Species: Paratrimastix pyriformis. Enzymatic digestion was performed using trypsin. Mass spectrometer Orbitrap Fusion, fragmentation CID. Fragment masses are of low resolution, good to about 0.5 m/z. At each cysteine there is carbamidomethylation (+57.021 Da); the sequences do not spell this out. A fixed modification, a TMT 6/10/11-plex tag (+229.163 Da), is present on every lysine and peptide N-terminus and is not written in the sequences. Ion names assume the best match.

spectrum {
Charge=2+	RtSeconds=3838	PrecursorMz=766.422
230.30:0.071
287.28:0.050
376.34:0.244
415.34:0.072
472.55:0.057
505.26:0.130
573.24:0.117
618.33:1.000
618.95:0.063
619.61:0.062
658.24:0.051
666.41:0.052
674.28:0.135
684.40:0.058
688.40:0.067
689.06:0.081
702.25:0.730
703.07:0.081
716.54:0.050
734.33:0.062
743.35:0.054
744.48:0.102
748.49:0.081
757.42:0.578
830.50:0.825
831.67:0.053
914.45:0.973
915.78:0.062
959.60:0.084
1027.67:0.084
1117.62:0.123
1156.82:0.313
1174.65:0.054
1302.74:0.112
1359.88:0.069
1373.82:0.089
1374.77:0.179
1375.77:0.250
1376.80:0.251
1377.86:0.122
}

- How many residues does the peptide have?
  Length: 10 residues.

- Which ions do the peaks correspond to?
  618.33 (y3), 914.45 (b7), 830.50 (y5), 702.25 (b5), 757.42 (parent-H2O++), 1156.82 (b9), 376.34 (y1), 505.26 (y2), 1117.62 (y8), 573.24 (b4), 959.60 (y6), 1027.67 (b8), 703.07 (b5 M+1), 415.34 (b2), 684.40 (b5-H2O), 831.67 (y5 M+1), 287.28 (b1), 716.54 (y4-NH3)

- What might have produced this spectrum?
  GQGTEPDIEK, probability 0.99

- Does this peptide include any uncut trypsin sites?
  None.

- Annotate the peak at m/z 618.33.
  Assignment for m/z 618.33: y3, i.e. the last 3 residues (IEK), charge 1+.